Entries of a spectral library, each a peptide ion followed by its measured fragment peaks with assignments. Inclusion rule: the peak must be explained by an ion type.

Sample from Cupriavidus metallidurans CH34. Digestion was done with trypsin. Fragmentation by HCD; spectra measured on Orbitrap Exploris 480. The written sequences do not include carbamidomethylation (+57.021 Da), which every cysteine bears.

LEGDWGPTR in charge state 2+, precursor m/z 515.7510
	112.086 : 16 <R-17 immonium>
	159.091 : 17 <W immonium>
	175.119 : 86 <y1>
	215.138 : 90 <a2>
	243.133 : 26 <b2>
	430.240 : 40 <y4>
	616.320 : 99 <y5>
	788.367 : 100 <y7>
	917.408 : 50 <y8>
Estimated confidence: secure

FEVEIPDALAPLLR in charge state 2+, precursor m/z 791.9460
	175.118 : 14 <y1>
	183.149 : 4 <internal IP-28>
	185.129 : 4 <internal AL>
	201.123 : 5 <internal EV-28>
	211.144 : 4 <internal IP>
	215.139 : 4 <internal EI-28>
	229.118 : 19 <internal EV>
	243.136 : 4 <internal EI>
	249.123 : 18 <a2>
	277.118 : 49 <b2>
	284.123 : 5 <internal PDA>
	358.159 : 7 <internal EVE>
	376.186 : 20 <b3>
	468.243 : 3 <internal PDALA>
	477.234 : 9 <a4>
	481.312 : 6 <y4-17>
	483.295 : 3 <y9^2>
	498.337 : 9 <y4>
	505.228 : 14 <b4>
	569.380 : 6 <y5>
	753.499 : 29 <y7>
	868.528 : 5 <y8>
	965.576 : 100 <y9>
	1078.663 : 9 <y10>
	1207.701 : 8 <y11>
Estimated confidence: secure

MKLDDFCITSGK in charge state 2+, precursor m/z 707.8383
	147.113 : 62 <y1>
	186.123 : 20 <y2-18>
	204.134 : 100 <y2>
	260.143 : 34 <b2>
	291.167 : 26 <y3>
	373.229 : 20 <b3>
	392.215 : 50 <y4>
	642.320 : 25 <y11^2>
	812.394 : 20 <y7>
	927.424 : 27 <y8>
	1042.449 : 41 <y9>
	1155.532 : 82 <y10>
Estimated confidence: secure

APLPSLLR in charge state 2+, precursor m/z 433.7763
	141.102 : 37 <a2>
	169.097 : 51 <b2>
	173.128 : 8 <internal SL-28>
	175.119 : 18 <y1>
	183.149 : 22 <internal PL-28>
	201.123 : 18 <internal SL>
	211.142 : 9 <internal PL>
	293.189 : 17 <y5^2>
	341.219 : 9 <y6-17^2>
	488.318 : 10 <y4>
	585.371 : 100 <y5>
	698.455 : 22 <y6>
Estimated confidence: secure

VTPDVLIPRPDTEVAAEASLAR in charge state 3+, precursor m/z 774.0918
	173.128 : 40 <a2>
	175.119 : 18 <y1>
	201.123 : 22 <b2>
	312.156 : 57 <internal PDV>
	425.236 : 29 <internal PDVL>
	517.310 : 18 <y5>
	717.390 : 18 <y7>
	788.427 : 22 <y8>
	791.912 : 100 <y15^2>
	848.454 : 52 <y16^2>
	904.998 : 79 <y17^2>
	954.531 : 54 <y18^2>
	1012.045 : 39 <y19^2>
	1060.577 : 61 <y20^2>
	1117.584 : 15 <y11>
Estimated confidence: secure